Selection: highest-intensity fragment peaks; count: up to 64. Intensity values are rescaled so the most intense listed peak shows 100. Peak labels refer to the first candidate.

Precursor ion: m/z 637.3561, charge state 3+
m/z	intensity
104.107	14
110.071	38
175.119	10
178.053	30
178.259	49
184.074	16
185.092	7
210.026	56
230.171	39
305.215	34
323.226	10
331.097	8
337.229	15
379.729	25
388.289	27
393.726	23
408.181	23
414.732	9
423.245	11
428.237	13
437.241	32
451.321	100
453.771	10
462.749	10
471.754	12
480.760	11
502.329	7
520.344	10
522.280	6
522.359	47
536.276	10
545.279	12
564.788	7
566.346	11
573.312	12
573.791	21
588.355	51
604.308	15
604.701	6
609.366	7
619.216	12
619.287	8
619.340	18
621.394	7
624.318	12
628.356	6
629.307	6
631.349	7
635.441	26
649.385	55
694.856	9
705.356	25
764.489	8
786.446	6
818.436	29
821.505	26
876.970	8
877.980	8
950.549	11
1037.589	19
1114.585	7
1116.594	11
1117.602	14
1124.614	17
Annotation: [(451.321, "y1 +K[+304.2071]"), (522.359, "y2 +A"), (635.441, "y3 +L"), (764.489, "y4 +E"), (821.505, "y5 +G"), (950.549, "y6 +E"), (1037.589, "y7 +S"), (1124.614, "y8 +S"), (520.344, "b2 +[+304.2071]-KS"), (649.385, "b3 +E"), (786.446, "b4 +H"), (393.726, "b4^2"), (437.241, "b5^2 +S"), (480.760, "b6^2 +S"), (545.279, "b7^2 +E"), (573.791, "b8^2 +G"), (694.856, "b10^2 +EL"), (502.329, "b2-H2O"), (428.237, "b5-H2O^2"), (471.754, "b6-H2O^2"), (536.276, "b7-H2O^2"), (564.788, "b8-H2O^2"), (629.307, "b9-H2O^2"), (621.394, "a3"), (110.071, "immonium H"), (305.215, "whole tag")]
Candidate sequences:
1. [+304.2071]-KSEHSSEGELAK[+304.2071] | fair, 70%
2. K[+304.2071]SEHSSEGELAK[+304.2071] | speculative, 30%
Localization is not certain.
Source protein: Basigin (Bsg, P18572)
Position in protein: 228-239
Taxon: Mus musculus

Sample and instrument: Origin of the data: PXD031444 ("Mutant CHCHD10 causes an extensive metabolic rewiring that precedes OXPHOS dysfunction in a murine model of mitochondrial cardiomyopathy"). The sample was prepared from Mus musculus. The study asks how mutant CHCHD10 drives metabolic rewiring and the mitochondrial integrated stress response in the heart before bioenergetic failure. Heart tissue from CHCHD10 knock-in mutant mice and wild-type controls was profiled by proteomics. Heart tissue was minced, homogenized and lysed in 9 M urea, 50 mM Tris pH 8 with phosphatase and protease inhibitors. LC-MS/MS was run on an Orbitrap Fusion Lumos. Proteins were cut into peptides with trypsin. Instrument = Orbitrap Fusion Lumos; fragmentation = HCD.